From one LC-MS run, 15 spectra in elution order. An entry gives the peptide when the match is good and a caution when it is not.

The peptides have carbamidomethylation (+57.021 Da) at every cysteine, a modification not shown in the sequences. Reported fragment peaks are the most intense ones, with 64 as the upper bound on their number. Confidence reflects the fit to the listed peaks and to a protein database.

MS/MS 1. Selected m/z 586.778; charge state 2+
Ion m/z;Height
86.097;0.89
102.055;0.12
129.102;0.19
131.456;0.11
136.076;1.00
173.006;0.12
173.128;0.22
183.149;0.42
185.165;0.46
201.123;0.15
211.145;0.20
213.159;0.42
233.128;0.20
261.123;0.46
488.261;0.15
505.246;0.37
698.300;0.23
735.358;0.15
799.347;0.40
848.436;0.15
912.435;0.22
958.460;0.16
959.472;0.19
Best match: YPLTTESSM[Oxidation]K (0.90)
Ions assigned: 698.300 y6; 799.347 y7; 912.435 y8; 505.246 y9^2; 261.123 b2; 129.102 y1-H2O; 848.436 y8-CH4SO; 233.128 a2; 183.149 internal-PL-CO; 211.145 internal-PL; 86.097 Imm-L/I; 102.055 Imm-E; 136.076 Imm-Y

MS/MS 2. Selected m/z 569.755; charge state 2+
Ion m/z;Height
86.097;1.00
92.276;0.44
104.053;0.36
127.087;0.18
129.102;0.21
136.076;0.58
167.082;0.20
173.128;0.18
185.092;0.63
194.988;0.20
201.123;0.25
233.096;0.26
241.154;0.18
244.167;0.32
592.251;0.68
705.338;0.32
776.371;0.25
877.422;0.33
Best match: EMTAIQECR isolated at M+1 (0.99)
Ions assigned: 592.251 y4; 705.338 y5; 776.371 y6; 877.422 y7; 233.096 a2; 86.097 Imm-L/I; 104.053 Imm-M

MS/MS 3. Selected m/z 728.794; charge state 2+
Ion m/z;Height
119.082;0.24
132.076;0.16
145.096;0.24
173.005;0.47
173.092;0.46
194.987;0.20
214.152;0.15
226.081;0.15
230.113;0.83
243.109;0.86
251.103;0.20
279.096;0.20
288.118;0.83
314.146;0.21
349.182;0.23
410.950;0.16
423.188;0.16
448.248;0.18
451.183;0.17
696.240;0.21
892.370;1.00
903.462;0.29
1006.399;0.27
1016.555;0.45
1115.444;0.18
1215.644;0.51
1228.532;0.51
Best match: TADYNPVCGCDGK (0.90)
Ions assigned: 696.240 y6; 892.370 y8; 1006.399 y9; 173.092 b2; 288.118 b3; 451.183 b4; 145.096 a2; 423.188 a4

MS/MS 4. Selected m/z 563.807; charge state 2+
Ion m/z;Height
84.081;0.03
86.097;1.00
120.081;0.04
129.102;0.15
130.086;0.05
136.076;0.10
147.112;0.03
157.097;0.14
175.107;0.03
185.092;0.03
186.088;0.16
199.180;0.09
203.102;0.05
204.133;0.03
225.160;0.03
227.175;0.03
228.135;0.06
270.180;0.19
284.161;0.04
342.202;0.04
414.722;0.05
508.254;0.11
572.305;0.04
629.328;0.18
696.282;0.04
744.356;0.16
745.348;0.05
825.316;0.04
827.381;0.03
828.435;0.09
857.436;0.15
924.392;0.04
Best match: GVILDGPP[Oxidation]GTGK (0.70)
Ions assigned: 147.112 y1; 204.133 y2; 572.305 y6; 629.328 y7; 744.356 y8; 857.436 y9; 157.097 b2; 270.180 b3; 130.086 y1-NH3; 129.102 a2; 199.180 internal-IL-CO; 227.175 internal-IL; 342.202 internal-ILD; 84.081 Imm-K-NH3; 86.097 Imm-L/I

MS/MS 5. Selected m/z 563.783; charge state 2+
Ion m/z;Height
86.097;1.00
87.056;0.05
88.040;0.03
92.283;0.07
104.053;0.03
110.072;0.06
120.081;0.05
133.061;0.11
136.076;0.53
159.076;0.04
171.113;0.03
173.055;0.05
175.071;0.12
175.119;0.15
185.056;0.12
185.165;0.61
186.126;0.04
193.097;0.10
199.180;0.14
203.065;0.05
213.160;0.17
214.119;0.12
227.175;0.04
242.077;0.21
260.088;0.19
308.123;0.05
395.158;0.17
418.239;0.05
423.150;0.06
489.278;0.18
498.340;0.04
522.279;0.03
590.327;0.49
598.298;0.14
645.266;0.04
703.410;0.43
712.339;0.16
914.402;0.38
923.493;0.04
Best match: DSGYLTAATAR isolated at M+1 (0.99)
Ions assigned: 175.119 y1; 418.239 y4; 489.278 y5; 590.327 y6; 703.410 y7; 923.493 y9; 203.065 b2; 260.088 b3; 423.150 b4; 185.056 b2-H2O; 242.077 b3-H2O; 88.040 a1; 175.071 a2; 395.158 a4; 308.123 internal-SGY; 86.097 Imm-L/I; 136.076 Imm-Y

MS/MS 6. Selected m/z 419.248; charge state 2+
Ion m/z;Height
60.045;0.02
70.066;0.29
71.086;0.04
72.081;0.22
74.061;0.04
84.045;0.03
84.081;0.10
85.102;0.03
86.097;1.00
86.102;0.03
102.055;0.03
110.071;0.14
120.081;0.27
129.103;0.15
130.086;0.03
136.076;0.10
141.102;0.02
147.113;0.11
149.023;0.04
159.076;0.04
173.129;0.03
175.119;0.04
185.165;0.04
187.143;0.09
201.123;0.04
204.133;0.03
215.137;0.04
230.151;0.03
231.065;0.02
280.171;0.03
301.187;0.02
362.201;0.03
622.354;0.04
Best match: ITFLGTGK isolated at M+1 (0.45)
Ions assigned: 147.113 y1; 204.133 y2; 622.354 y6; 215.137 b2; 362.201 b3; 129.103 y1-H2O; 130.086 y1-NH3; 187.143 a2; 159.076 internal-GT; 74.061 Imm-T; 84.081 Imm-K-NH3; 86.097 Imm-L/I; 120.081 Imm-F

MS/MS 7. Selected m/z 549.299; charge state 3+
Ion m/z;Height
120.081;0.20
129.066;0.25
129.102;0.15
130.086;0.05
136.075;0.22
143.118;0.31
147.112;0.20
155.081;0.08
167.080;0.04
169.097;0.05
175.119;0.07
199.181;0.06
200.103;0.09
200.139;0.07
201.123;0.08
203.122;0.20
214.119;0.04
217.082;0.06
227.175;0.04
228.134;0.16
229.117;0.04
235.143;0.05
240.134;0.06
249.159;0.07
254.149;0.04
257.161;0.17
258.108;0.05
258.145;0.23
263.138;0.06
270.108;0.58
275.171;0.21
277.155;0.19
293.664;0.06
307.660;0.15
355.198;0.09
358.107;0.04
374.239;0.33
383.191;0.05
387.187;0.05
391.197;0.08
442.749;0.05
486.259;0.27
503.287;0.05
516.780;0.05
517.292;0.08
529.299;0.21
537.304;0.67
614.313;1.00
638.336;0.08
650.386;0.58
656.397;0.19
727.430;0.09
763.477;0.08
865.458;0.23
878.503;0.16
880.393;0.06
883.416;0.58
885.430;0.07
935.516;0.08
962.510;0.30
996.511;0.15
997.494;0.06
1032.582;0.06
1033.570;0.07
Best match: no confident match

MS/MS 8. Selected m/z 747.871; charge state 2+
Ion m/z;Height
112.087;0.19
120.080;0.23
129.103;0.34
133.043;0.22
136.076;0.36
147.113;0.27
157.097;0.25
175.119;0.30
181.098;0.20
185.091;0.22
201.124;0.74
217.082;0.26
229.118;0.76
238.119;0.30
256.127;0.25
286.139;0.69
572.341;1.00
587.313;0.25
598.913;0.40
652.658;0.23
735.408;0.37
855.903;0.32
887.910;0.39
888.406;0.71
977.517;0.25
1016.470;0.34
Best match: DLGACELYPQSIK isolated at M+1 (0.99)
Ions assigned: 147.113 y1; 572.341 y5; 735.408 y6; 977.517 y8; 229.118 b2; 286.139 b3; 129.103 y1-H2O; 201.124 a2; 133.043 Imm-C(cam); 136.076 Imm-Y

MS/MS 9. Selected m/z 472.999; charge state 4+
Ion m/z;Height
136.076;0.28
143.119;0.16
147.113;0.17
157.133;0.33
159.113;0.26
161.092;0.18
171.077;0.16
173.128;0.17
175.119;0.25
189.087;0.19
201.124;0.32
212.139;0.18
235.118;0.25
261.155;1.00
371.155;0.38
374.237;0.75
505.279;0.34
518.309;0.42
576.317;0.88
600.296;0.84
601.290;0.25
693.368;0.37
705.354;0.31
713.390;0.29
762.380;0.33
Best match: TSVTNPHAYDGVKPFVR isolated at M+1 (0.90)
Ions assigned: 175.119 y1; 518.309 y4; 576.317 y10^2; 693.368 y12^2; 189.087 b2; 600.296 b6; 171.077 b2-H2O; 161.092 a2; 136.076 Imm-Y

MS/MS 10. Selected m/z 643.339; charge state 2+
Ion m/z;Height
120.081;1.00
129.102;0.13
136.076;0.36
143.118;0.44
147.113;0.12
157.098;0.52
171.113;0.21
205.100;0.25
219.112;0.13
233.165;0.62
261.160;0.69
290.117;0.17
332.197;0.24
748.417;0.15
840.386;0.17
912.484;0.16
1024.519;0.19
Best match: IFAIAQAMYEK isolated at M+1 (0.85)
Ions assigned: 147.113 y1; 840.386 y7; 1024.519 y9; 261.160 b2; 332.197 b3; 129.102 y1-H2O; 233.165 a2; 219.112 internal-FA; 120.081 Imm-F; 136.076 Imm-Y

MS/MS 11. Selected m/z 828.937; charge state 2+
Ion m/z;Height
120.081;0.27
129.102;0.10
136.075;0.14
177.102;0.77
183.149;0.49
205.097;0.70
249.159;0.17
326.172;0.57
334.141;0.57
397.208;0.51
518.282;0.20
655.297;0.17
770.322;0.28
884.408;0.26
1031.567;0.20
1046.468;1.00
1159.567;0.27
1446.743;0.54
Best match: PLDATQTAELVEEIK (0.90)
Ions assigned: 518.282 y4; 1031.567 y9; 1446.743 y13; 326.172 b3; 397.208 b4; 129.102 y1-H2O; 183.149 a2

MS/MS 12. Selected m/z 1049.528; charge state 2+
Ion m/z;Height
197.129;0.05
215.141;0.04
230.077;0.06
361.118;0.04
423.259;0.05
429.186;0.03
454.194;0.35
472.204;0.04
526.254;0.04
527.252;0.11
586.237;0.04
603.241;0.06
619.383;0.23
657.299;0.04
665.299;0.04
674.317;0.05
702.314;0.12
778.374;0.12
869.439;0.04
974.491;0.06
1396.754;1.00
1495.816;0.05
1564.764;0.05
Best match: unassigned

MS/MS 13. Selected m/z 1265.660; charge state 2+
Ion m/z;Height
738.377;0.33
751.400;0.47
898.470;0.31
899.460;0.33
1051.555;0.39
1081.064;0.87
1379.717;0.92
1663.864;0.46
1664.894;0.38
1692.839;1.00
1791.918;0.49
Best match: AGLEGPGGVQGNLDPGVLFGDFATIK isolated at M+1 (0.60)
Ions assigned: 751.400 y7; 898.470 y8; 1379.717 y13; 1663.864 y16; 1791.918 y17; 1051.555 y21^2; 738.377 b9

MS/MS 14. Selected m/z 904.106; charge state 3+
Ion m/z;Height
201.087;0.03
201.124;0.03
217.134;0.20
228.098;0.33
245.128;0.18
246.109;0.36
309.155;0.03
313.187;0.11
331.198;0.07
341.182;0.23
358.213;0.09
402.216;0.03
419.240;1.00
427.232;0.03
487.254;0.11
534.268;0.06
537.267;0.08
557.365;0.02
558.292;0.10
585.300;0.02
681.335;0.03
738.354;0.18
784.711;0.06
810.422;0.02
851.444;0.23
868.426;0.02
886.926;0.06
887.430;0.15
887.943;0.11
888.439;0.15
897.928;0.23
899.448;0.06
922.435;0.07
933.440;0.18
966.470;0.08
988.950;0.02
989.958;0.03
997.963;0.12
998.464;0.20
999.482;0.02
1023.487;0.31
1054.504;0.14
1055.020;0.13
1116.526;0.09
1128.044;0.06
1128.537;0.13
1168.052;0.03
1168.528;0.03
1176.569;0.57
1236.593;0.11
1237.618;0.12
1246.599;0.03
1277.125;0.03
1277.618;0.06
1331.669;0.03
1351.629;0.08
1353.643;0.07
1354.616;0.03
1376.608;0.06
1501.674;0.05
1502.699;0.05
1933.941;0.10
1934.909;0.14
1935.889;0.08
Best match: SASLPFLEAPPNLDGGVGDLGFDPFR, carrying a sodium ion in place of a proton (+21.982 Da) at an undetermined site (0.90)
Ions assigned: 419.240 y3; 534.268 y4; 681.335 y5; 738.354 y6; 851.444 y7; 966.470 y8; 1023.487 y9; 1236.593 y12; 1351.629 y13; 886.926 y17^2; 997.963 y19^2; 1054.504 y20^2; 1128.044 y21^2; 1176.569 y22^2; 246.109 b3; 1246.599 b12; 402.216 y3-NH3; 988.950 y19-H2O^2; 1168.052 y22-NH3^2; 228.098 b3-H2O; 341.182 b4-H2O; 585.300 b6-H2O; 201.124 internal-SL; 217.134 internal-PF-CO; 245.128 internal-PF; 309.155 internal-PPN; 358.213 internal-LPF; 537.267 internal-PPNLD; 998.464 y19^2 M+1; 1128.537 y21^2 M+1

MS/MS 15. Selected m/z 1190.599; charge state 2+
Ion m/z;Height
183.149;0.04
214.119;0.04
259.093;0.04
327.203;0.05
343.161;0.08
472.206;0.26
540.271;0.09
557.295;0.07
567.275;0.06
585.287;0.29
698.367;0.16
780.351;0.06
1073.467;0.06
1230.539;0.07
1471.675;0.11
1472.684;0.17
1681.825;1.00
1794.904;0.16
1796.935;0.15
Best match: GGVEEILPLGALSAYEQGWFDK isolated at M+1 (0.90)
Ions assigned: 1230.539 y10; 1471.675 y13; 1681.825 y15; 1794.904 y16; 214.119 b3; 343.161 b4; 472.206 b5; 585.287 b6; 698.367 b7; 567.275 b6-H2O; 557.295 a6; 259.093 internal-EE; 1472.684 y13 M+1

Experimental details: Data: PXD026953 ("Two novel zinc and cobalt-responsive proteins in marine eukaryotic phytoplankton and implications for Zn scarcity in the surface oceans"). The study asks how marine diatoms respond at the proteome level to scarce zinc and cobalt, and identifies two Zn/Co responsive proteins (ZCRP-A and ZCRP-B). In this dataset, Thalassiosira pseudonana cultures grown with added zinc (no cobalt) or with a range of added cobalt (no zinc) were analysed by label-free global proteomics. Log-phase biomass pooled from duplicate cultures; SDS/HEPES lysis, DTT/iodoacetamide, magnetic bead (SP3-like) cleanup, overnight trypsin digestion; reverse-phase LC-MS/MS on a Q Exactive, technical triplicate injections, spectral counting. The sample: organism: Thalassiosira pseudonana; strain: CCMP1335; material: whole cells; treatment: zinc added (no cobalt); time: log phase; medium: EDTA-buffered trace metal seawater medium. Digestion enzyme: trypsin. The data come from Q Exactive.